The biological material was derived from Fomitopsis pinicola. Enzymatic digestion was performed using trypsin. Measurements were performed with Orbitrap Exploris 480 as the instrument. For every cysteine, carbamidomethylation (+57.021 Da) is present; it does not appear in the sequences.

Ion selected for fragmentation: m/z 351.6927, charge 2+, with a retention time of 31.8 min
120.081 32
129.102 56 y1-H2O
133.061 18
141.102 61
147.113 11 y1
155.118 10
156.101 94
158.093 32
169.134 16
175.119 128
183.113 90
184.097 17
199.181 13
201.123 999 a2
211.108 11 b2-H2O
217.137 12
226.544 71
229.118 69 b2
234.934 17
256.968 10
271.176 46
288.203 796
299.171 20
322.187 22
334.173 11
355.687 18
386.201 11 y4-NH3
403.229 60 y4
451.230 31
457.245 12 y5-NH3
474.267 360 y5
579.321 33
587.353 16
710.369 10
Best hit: LDAAQGK
Assignment confidence: 0.85
Not ruled out: another sequence or form (confidence 0.15)
Formula: C29H51N9O11 | Monoisotopic mass: 701.3708 Da | Intensity explained: 49% | Backbone bonds with an ion: 3 of 6 | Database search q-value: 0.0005 | Protein match: Amidohydrolase-related domain-containing protein (DAEQUDRAFT_662315, A0A165TGL4) | Residues: 335-341 | Neutral mass: 701.371 Da | Residues whose order the peaks leave open: L1-D2, A4-G6